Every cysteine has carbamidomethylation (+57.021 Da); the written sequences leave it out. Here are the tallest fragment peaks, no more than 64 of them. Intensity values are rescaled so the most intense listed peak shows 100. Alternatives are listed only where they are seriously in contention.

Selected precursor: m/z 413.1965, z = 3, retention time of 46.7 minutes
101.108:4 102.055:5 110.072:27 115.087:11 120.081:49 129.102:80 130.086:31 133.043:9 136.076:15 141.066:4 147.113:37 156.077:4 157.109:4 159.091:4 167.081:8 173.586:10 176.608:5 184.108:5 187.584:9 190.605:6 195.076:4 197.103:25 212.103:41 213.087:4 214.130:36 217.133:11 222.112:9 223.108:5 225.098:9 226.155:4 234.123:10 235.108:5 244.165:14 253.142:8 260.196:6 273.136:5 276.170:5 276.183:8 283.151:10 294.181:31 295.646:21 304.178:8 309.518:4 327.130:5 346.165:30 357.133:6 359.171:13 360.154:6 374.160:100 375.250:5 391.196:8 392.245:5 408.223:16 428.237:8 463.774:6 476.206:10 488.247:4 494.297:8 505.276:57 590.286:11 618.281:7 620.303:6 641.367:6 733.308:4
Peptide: GRCPFDPNFK
Reliability: 0.99
Mass error: -2.7 ppm; Intensity explained: 69%; Order not fixed by the main ion series: G1-R2, P4-F5
Matched peaks: 374.160 b3, 129.102 y1-H2O, 505.276 y4, 120.081 F immonium, 212.103 internal-PN, 147.113 y1, 214.130 b2, 294.181 y2, 130.086 y1-NH3, 346.165 a3, 197.103 b2-NH3, 408.223 y3, 359.171 internal-PNF, 590.286 a5, 187.584 b3++, 133.043 C(cam) immonium, 253.142 y4++, 391.196 y3-NH3, 618.281 b5, 357.133 b3-NH3, 360.154 internal-PFD, 620.303 y5, 327.130 internal-DPN, 276.170 y2-H2O, 184.108 internal-PN-CO, 213.087 internal-DP, 733.308 b6, 488.247 y4-NH3, 101.108 K immonium

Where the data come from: Derived from Mus musculus. Recorded for this sample: fraction: SAX fraction pH 11. The protease here was trypsin. The experiment used HCD for fragmentation.